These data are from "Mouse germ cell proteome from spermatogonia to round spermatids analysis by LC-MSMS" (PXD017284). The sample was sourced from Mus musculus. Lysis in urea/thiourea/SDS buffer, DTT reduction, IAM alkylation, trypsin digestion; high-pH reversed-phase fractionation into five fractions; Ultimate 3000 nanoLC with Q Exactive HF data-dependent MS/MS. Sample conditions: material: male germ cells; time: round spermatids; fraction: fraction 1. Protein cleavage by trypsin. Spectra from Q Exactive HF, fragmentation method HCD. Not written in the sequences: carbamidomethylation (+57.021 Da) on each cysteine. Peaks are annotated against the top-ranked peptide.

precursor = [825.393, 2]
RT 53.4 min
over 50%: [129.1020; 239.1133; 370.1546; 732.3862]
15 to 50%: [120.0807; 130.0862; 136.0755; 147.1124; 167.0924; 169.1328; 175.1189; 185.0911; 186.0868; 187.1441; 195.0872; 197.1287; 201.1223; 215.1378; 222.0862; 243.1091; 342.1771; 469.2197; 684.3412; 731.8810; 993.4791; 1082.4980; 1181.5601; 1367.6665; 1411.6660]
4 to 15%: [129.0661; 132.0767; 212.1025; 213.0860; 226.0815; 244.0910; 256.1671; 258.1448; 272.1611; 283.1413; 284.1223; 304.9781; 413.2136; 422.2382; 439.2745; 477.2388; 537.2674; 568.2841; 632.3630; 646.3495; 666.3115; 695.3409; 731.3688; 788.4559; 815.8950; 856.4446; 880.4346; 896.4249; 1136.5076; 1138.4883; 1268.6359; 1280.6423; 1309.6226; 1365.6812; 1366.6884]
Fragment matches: 147.1124 y1 +K | 422.2382 y3 +FQ | 537.2674 y4 +D | 666.3115 y5 +E | 880.4346 y7 +TL | 1082.4980 y9 +SN[+0.9840] | 1181.5601 y10 +V | 1280.6423 y11 +V | 1411.6660 y12 +M | 239.1133 b2 +TH | 370.1546 b3 +M | 469.2197 b4 +V | 568.2841 b5 +V | 129.1020 y1-H2O | 130.0862 y1-NH3 | 258.1448 y2-NH3 | 120.0807 immonium F
Shortlist:
1. THMVVSN[+0.9840]TLEDFQK (highly likely, 95%)
PTMs: deamidation on N7; Molecular formula: C71H112N18O25S; Monoisotopic mass: 1648.7767 Da; Bonds covered: 9 of 13; Protein match: Bifunctional glutamate/proline--tRNA ligase (Eprs1, Q8CGC7); Protein positions: 1422-1435; Protein's organism: Mus musculus; Observed mass: 1648.771 Da